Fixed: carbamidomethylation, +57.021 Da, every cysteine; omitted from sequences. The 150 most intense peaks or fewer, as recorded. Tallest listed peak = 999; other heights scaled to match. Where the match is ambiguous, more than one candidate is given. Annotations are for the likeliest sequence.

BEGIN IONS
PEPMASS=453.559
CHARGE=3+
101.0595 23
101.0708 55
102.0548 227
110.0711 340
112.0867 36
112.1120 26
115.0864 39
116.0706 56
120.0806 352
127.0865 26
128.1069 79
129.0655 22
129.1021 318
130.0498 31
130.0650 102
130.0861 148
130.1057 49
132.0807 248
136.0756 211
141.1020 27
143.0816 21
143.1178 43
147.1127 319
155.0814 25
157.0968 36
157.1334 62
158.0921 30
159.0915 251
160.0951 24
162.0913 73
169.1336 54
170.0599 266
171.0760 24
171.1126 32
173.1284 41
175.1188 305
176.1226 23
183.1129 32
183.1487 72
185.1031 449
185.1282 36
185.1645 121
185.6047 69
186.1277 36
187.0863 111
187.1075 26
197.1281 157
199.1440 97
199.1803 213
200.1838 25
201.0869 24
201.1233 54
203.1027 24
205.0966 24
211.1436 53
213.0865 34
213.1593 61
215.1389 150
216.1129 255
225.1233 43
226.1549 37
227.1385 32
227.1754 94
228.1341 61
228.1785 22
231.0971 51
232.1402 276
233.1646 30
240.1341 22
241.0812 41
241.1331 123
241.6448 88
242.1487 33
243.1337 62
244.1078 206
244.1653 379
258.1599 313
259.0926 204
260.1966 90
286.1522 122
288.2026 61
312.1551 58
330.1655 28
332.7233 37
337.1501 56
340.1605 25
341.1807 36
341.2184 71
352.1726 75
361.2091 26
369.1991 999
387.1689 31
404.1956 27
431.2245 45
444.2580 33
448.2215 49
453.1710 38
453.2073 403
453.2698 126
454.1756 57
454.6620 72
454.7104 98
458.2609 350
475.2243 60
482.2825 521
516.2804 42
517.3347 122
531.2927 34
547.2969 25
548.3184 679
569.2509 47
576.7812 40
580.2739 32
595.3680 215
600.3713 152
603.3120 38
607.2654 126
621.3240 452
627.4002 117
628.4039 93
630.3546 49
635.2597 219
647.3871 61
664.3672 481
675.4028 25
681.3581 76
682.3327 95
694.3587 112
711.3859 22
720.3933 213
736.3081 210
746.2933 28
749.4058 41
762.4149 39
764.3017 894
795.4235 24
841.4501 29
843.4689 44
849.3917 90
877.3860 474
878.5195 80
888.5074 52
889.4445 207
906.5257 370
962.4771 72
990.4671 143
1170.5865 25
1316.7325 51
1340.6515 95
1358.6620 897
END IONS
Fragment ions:
y1 175.1188
y2 232.1402
y3 369.1991
y3^2 185.1031
y4 482.2825
y4^2 241.6448
y5 595.3680
b3 475.2243
b4 635.2597
b5 764.3017
b6 877.3860
b7 990.4671
y1-17 158.0921
y3-17 352.1726
y9-17^2 576.7812
b5-18 746.2933
a1 162.0913
a4 607.2654
a5 736.3081
a6 849.3917
a7 962.4771
p 1358.6620
imm E 102.0548
imm H 110.0711
imm R-17 112.0867
imm F 120.0806
y1+i 176.1226
y3^2+i 185.6047
y4^2+i 242.1487
First choice: [Acetyl]-FRECELIHGR
How sure: 45%
Other candidates: none close
Measured neutral mass: 1357.655 Da

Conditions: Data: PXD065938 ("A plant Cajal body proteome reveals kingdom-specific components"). Sample species: Nicotiana benthamiana. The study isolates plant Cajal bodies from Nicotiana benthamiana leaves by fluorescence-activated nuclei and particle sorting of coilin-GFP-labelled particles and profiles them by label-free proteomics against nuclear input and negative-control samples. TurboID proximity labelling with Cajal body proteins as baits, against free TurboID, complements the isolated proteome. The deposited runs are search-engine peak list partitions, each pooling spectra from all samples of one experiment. Recorded for this sample: material: leaf nuclear fractions and isolated Cajal bodies; extract: fluorescence-activated sorted nuclei and particles, crosslink reversed; method: label-free, Orbitrap Exploris 480, top20 HCD; pooled peak list. Enzyme used for proteolysis: trypsin. Processing: isotope clusters collapsed and converted to charge 1; other peaks left as measured.